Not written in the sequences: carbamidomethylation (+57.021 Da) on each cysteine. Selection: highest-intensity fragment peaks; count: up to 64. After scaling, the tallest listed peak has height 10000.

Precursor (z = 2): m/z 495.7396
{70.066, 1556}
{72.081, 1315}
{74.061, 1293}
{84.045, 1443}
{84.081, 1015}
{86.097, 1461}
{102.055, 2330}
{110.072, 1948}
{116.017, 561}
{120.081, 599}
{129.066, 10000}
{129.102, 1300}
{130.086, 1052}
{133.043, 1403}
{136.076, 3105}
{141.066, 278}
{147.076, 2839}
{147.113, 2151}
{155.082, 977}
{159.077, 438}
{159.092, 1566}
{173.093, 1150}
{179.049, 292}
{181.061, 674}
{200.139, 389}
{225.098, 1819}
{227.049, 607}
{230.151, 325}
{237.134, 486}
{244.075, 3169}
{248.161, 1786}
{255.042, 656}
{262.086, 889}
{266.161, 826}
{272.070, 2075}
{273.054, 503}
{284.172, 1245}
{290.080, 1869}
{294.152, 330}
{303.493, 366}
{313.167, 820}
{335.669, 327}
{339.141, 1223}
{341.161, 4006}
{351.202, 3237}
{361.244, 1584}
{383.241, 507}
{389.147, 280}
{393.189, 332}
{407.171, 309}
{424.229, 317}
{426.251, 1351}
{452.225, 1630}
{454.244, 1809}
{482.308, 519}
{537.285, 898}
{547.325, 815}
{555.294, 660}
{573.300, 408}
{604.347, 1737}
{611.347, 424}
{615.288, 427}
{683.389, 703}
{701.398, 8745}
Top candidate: ECPGWLTK, probability 0.99
Theoretical neutral mass: 989.4641 Da | Share of listed intensity explained: 51% | Bond coverage: 6 of 7 | Observed mass: 989.465 Da
Peaks accounted for:
701.40,y6
341.16,internal-PGW
351.20,y6^2+
102.06,a1
147.11,y1
272.07,b2-18
290.08,b2
454.24,internal-PGWL
248.16,y2
604.35,y5
361.24,y3
159.09,imm(W)
70.07,imm(P)
86.10,imm(L/I)
84.05,imm(E-18)
133.04,imm(C(cam))
129.10,y1-18
74.06,imm(T)
130.09,y1-17
84.08,imm(K-17)
262.09,a2
547.33,y4
683.39,y6-18
555.29,internal-PGWLT
230.15,y2-18

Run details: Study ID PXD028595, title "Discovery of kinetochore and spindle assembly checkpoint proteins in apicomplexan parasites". Organism of origin: Plasmodium berghei anka. On-bead reduction (DTE), alkylation (iodoacetamide) and overnight trypsin digestion in urea/ammonium bicarbonate, C18 desalting; nanoLC (Easy nLC 1000, 25 cm C18, 90 min) on Q Exactive HF, data-dependent HCD top 20. Sample conditions: strain: ANKA; extract: immunoprecipitation (on-bead digest). The instrument in this experiment was Q Exactive HF.